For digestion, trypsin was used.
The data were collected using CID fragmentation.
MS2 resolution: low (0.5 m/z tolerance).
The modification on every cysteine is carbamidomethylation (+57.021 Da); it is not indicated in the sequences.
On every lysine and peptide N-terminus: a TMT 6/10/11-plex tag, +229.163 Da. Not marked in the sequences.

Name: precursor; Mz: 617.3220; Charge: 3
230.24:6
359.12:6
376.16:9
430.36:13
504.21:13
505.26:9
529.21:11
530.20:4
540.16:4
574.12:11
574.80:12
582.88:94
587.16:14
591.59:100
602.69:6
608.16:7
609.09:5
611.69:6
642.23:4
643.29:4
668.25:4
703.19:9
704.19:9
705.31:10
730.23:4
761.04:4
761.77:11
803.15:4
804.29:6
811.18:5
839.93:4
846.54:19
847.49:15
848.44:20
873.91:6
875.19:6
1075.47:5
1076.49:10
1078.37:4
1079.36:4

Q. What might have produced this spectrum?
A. VTASDRYCYEK
Est. probability: 98%

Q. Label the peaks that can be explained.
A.
b8^2+: 591.59
b8-H2O^2+: 582.88
b6^2+ or b2: 430.36
y6^2+: 574.12
y10^2+: 761.77
y1: 376.16
b5: 703.19
y1-NH3: 359.12
y3: 668.25

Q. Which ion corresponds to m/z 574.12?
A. The ion at m/z 574.12 is y6^2+, corresponding to the last 6 residues (RYCYEK), charge 2+.